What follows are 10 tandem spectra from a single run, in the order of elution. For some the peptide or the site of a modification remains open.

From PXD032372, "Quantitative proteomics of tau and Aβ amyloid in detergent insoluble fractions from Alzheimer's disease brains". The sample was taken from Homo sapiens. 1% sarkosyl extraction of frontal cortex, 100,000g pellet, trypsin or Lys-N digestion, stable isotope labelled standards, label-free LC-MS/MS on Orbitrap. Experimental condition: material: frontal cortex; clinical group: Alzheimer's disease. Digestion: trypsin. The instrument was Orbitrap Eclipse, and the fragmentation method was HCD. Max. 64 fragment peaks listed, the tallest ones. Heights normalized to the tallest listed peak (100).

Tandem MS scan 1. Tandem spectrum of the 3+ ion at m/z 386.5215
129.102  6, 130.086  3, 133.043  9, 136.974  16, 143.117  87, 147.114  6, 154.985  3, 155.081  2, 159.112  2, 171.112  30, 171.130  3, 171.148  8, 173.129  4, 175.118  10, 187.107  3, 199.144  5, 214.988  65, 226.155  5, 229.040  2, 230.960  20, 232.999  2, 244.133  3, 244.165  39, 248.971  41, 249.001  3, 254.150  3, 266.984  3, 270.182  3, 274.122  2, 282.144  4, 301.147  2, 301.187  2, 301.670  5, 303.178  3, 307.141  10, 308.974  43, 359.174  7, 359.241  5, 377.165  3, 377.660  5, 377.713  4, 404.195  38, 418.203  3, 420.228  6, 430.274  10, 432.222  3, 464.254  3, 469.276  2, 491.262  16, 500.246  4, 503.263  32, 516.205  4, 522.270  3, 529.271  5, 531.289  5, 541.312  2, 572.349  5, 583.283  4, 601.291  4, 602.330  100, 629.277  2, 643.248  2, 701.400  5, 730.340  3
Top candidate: DDERIPEGAR
Estimated probability: 90%
Close rivals: n/a
Elemental formula: C46H76N16O19
Calculated monoisotopic mass: 1156.5473 Da
Matched intensity: 5%
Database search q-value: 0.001
Protein: Kinase non-catalytic C-lobe domain-containing protein 1 (KNDC1, Q76NI1)
Stretches of unproven order: E3-R4, G8-A9
Peaks accounted for: 175.118: y1+ | 529.271: y5+ | 601.291: a5+ | 516.205: b4+ | 303.178: y3+ | 464.254: y8++ | 432.222: y4+ | 629.277: b5+
Apparently also in the isolation window: AVVVC[Carbamidomethyl]PK [z=2] - 147.114: y1+ | 171.112: b2+ | 244.165: y2+ | 270.182: b3+ | 404.195: y3+ | 503.263: y4+ | 602.330: y5+ | 701.400: y6+

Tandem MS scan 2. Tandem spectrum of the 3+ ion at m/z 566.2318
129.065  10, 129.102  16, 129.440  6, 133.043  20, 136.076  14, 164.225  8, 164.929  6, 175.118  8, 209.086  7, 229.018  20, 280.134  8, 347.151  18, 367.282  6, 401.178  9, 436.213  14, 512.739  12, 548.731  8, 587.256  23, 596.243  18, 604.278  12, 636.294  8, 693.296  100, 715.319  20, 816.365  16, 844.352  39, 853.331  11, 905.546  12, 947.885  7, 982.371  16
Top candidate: RDEWQEC[Carbamidomethyl]PC[Carbamidomethyl]SSSR
Estimated probability: 99%
Close rivals: n/a
Elemental formula: C66H101N23O26S2
Calculated monoisotopic mass: 1695.6730 Da
Matched intensity: 66%
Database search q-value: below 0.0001
Protein: Kelch repeat and BTB domain-containing protein 11 (KBTBD11, O94819)
Stretches of unproven order: R1-E3
Peaks accounted for: 693.296: y6+ | 844.352: b6+ | 587.256: b4+ | 133.043: Imm-C(cam) | 715.319: b5+ | 347.151: y6++ | 596.243: y5+ | 982.371: y8+ | 816.365: a6+ | 436.213: y4+ | 853.331: y7+ | 401.178: b3+ | 175.118: y1+

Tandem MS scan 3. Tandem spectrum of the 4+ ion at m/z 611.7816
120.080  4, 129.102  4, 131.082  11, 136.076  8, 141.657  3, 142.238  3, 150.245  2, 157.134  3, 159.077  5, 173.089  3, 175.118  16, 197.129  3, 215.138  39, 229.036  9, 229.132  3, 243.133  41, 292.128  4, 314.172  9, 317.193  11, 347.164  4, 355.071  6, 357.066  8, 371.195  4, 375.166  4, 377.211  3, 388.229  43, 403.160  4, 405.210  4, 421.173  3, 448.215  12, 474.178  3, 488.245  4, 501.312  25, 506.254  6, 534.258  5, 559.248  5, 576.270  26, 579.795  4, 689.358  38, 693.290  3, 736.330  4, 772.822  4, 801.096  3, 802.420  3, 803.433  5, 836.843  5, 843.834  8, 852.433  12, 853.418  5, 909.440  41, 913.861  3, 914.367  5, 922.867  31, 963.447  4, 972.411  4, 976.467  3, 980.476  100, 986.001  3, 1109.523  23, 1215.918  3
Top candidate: SASTESGFHNHTDTAEGDVIAAAR
Estimated probability: 90%
Close rivals: n/a
Elemental formula: C100H154N32O40
Calculated monoisotopic mass: 2443.1000 Da
Matched intensity: 26%
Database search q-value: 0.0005
Protein: Amyloid-beta A4 precursor protein-binding family A member 1 (APBA1, Q02410)
Stretches of unproven order: S1-A2, S3-E16, G17-D18
Peaks accounted for: 388.229: y4+ | 922.867: b18++ | 501.312: y5+ | 175.118: y1+ | 317.193: y3+ | 131.082: a2+ | 836.843: b16++ | 159.077: b2+ | 914.367: b18-H2O++ iso1 | 972.411: b19++ | 292.128: int(SGF) | 120.080: Imm-F | 229.132: y2-NH3+ | 421.173: int(ESGF) | 913.861: b18-H2O++
Apparently also in the isolation window: IEAGYIQTGDR [z=2] - 243.133: b2+ | 314.172: b3+ | 347.164: y3+ | 448.215: y4+ | 534.258: b5+ | 576.270: y5+ | 689.358: y6+ | 909.440: y8+ | 980.476: y9+ | 1109.523: y10+

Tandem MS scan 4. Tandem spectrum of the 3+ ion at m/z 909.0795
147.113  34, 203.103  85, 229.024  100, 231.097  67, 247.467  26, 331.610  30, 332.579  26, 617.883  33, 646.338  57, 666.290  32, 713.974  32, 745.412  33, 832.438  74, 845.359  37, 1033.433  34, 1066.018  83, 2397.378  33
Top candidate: TESENQKESLSSEDNSQSVQEELK
Estimated probability: 90%
Close rivals: n/a
Elemental formula: C108H177N31O51
Calculated monoisotopic mass: 2724.2210 Da
Matched intensity: 47%
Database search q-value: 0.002
Protein: Rab effector MyRIP (MYRIP, Q8NFW9)
Stretches of unproven order: T1-E2, S3-S9, L10-Q17, Q20-L23
Peaks accounted for: 203.103: a2+ | 832.438: y7+ | 231.097: b2+ | 646.338: y5+ | 1033.433: b9+ | 147.113: y1+ | 745.412: y6+

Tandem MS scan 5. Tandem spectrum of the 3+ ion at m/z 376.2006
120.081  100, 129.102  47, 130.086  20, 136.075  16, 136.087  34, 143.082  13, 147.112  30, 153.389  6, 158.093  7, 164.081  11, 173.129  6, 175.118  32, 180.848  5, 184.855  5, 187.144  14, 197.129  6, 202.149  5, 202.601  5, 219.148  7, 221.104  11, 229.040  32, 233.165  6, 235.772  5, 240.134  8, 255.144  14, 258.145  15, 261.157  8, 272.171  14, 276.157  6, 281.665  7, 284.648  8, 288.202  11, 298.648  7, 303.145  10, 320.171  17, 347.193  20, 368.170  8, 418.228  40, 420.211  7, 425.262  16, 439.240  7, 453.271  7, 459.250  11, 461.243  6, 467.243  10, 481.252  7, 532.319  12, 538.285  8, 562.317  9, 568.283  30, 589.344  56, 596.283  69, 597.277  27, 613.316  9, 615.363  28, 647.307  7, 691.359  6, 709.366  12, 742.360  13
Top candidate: YRFEIAAEK
Estimated probability: 99%
Close rivals: n/a
Elemental formula: C52H79N13O15
Calculated monoisotopic mass: 1125.5819 Da
Matched intensity: 45%
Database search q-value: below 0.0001
Protein: Phytanoyl-CoA hydroxylase-interacting protein-like (PHYHIPL, Q96FC7)
Stretches of unproven order: Y1-R2
Peaks accounted for: 120.081: Imm-F | 596.283: b4+ | 129.102: y1-H2O+ | 418.228: y4+ | 147.112: y1+ | 347.193: y3+ | 130.086: y1-NH3+ | 320.171: b2+ | 136.075: Imm-Y | 258.145: y2-H2O+ | 709.366: b5+ | 303.145: b2-NH3+ | 467.243: b3+ | 439.240: a3+ | 298.648: b4++ | 691.359: b5-H2O+ | 276.157: y2+ | 461.243: int(FEIA)

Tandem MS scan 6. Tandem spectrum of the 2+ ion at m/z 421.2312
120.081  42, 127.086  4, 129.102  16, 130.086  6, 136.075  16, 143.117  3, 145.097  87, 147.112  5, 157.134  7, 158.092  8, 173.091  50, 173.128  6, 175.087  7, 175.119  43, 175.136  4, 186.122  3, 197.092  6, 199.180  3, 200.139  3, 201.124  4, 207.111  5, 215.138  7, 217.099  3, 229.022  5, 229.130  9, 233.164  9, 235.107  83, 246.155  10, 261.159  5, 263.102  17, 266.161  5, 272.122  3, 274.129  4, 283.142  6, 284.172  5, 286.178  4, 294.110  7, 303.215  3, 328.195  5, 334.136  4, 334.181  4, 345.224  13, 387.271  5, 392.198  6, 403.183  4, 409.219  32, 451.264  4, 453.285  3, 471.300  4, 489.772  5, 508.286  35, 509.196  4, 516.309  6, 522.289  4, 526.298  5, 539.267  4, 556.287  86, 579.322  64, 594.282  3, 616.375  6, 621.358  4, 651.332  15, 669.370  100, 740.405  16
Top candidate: TALFYAR
Estimated probability: 99%
Close rivals: n/a
Elemental formula: C40H60N10O10
Calculated monoisotopic mass: 840.4494 Da
Matched intensity: 63%
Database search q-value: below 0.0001
Protein: Arf-GAP with GTPase, ANK repeat and PH domain-containing protein 2 (AGAP2, Q99490)
Stretches of unproven order: none
Peaks accounted for: 669.370: y5+ | 145.097: a2+ | 556.287: y4+ | 235.107: int(YA) | 173.091: b2+ | 175.119: y1+ | 120.081: Imm-F | 409.219: y3+ | 740.405: y6+ | 136.075: Imm-Y | 246.155: y2+ | 233.164: int(LF-CO) | 229.130: y2-NH3+ | 158.092: y1-NH3+ | 261.159: int(LF) | 207.111: int(YA-CO) | 286.178: b3+

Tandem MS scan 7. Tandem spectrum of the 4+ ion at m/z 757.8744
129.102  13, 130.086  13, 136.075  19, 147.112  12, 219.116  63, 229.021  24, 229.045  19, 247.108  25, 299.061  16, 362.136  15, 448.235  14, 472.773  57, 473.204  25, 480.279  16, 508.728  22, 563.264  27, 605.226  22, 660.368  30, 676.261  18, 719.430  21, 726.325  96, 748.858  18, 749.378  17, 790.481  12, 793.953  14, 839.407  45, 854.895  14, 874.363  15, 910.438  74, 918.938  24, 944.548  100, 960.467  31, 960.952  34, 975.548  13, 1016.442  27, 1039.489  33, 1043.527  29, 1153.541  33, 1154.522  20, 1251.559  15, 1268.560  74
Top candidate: YSSHAEAQAAINALHGSQTM[Oxidation]PGASSSLVVK
Estimated probability: 90%
Close rivals: n/a
Elemental formula: C128H206N38O45S
Calculated monoisotopic mass: 3027.4720 Da
Matched intensity: 42%
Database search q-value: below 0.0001
Protein: CUGBP Elav-like family member 4 (CELF4, Q9BZC1)
Stretches of unproven order: Y1-Q8, I11-S17, T19-M20, P21-G22, S24-V29
Peaks accounted for: 944.548: y10+ | 910.438: b18-NH3++ | 472.773: y10++ | 960.952: b19-NH3++ | 960.467: b19-H2O++ | 1016.442: b10+ | 473.204: b9++ | 918.938: b18++ | 508.728: b10++ | 719.430: y7+ | 136.075: Imm-Y | 874.363: b8+ | 854.895: b17++ | 129.102: y1-H2O+ | 130.086: y1-NH3+ | 790.481: y8+ | 147.112: y1+

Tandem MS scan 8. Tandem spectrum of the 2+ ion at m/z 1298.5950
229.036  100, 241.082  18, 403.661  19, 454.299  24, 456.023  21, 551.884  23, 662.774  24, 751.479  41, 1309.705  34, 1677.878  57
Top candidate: SGEEEEEEPEAAGTGSAGGAPLSPLPK
Estimated probability: 60%
Close rivals: something unlisted 40%
Peaks accounted for: 1677.878: y19+ | 751.479: y7+ | 1309.705: y15+ | 454.299: y4+

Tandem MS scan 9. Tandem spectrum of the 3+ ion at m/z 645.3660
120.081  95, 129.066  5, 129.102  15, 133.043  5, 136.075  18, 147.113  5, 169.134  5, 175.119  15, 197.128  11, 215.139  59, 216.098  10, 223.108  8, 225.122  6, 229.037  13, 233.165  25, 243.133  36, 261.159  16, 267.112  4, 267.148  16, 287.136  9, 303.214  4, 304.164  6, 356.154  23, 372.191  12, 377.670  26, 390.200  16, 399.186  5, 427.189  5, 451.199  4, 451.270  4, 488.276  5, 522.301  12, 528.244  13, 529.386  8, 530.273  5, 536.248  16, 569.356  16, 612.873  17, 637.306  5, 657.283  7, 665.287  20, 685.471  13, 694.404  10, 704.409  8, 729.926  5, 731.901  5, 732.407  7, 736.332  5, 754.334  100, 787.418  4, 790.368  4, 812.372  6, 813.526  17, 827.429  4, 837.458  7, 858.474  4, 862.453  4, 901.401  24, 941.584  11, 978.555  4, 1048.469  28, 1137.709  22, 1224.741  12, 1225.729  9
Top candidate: FLTNAYSPVQQGVIIKR
Estimated probability: 99%
Close rivals: n/a
Elemental formula: C89H144N24O24
Calculated monoisotopic mass: 1933.0785 Da
Matched intensity: 35%
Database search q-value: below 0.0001
Protein: PiggyBac transposable element-derived protein 5 (PGBD5, Q8N414)
Stretches of unproven order: F1-L2, T3-N4, P8-V9, G12-V13
Peaks accounted for: 120.081: Imm-F | 233.165: a2+ | 1137.709: y10+ | 136.075: Imm-Y | 612.873: y11++ | 813.526: y7+ | 569.356: y10++ | 261.159: b2+ | 175.119: y1+ | 685.471: y6+ | 1224.741: y11+ | 941.584: y8+ | 694.404: y12++ | 287.136: int(TNA) | 529.386: y4+ | 837.458: y15++ | 729.926: y13++ | 303.214: y2+
Apparently also in the isolation window: EIFFPETAHEA [z=2] - 243.133: b2+ | 356.154: y3+ | 390.200: b3+ | 528.244: y5+ | 657.283: y6+ | 754.334: y7+ | 901.401: y8+ | 1048.469: y9+

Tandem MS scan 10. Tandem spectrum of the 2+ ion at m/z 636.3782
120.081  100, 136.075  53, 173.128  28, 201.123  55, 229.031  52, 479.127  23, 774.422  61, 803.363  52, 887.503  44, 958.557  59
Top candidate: SLLALGGVMAALR
Estimated probability: 90%
Close rivals: n/a
Elemental formula: C56H102N16O15S
Calculated monoisotopic mass: 1270.7431 Da
Matched intensity: 47%
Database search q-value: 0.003
Protein: Kinesin-like protein KIFC2 (KIFC2, Q96AC6)
Stretches of unproven order: S1-L2, G6-R13
Peaks accounted for: 774.422: y8+ | 958.557: y10+ | 201.123: b2+ | 887.503: y9+ | 173.128: a2+